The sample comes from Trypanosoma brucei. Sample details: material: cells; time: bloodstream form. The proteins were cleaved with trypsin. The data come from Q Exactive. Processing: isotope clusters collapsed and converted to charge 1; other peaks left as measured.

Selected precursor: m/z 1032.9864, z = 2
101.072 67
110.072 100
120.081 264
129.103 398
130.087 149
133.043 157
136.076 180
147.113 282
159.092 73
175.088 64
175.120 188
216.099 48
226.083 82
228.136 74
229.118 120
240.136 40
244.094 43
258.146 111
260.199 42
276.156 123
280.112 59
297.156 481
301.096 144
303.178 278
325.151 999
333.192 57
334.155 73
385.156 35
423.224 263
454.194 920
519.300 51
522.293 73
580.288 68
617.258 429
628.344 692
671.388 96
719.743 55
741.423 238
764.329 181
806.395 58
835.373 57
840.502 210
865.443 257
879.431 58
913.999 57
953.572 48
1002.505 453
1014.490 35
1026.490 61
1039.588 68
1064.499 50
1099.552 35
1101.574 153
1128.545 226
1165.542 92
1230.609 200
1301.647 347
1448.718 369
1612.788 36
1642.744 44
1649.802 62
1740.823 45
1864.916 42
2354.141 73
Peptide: AN(-17.03)GVEYFAEVHSQQVFEK, medium
Neutral mass: 2063.958 Da
Peak annotations: 325.151 b4 | 454.194 b5 | 297.156 a4 | 1002.505 y8 | 617.258 b6 | 129.103 y1-H2O | 1448.718 y12 | 1301.647 y11 | 147.113 y1 | 120.081 imm. F | 423.224 y3 | 865.443 y7 | 1230.609 y10 | 764.329 b7 | 136.076 imm. Y | 1101.574 y9 | 130.087 y1-NH3 | 276.156 y2 | 229.118 int VE | 258.146 y2-H2O | 110.072 imm. H | 226.083 b3 | 228.136 int QV | 522.293 y4 | 101.072 imm. Q | 806.395 y13++ | 216.099 int SQ | 1740.823 y14 | 1642.744 b15